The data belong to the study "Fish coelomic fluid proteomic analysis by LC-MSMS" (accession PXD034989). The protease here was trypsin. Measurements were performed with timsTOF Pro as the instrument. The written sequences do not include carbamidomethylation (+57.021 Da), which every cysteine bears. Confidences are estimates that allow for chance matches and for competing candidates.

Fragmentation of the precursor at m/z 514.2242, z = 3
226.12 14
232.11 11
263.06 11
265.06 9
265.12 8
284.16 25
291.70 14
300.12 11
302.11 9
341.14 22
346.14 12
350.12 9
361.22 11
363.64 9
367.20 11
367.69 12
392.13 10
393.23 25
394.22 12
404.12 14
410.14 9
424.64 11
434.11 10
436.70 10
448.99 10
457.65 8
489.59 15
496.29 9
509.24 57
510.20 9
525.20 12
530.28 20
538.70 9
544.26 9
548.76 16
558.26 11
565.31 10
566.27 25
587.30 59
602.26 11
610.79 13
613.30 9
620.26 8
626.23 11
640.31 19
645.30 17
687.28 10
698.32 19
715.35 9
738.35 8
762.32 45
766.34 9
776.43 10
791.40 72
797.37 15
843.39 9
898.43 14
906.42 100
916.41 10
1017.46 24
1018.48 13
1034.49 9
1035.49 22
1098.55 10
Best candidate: DM(ox)FPQDGFGHAFR [secure, 99%]
Monoisotopic mass: 1539.6565 Da
Mass error: -3.7 ppm
Cleavages seen: 8 of 12
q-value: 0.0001
Peak labels: {"internal-PQD": 341.14, "y6^2": 367.69, "b3-18": 392.13, "y3": 393.23, "b3": 410.14, "y9-17^2": 509.24, "y4": 530.28, "y10^2": 566.27, "y5": 587.30, "internal-PQDGFG": 602.26, "y7": 791.40, "y8": 906.42, "y9-17": 1017.46, "y9": 1034.49}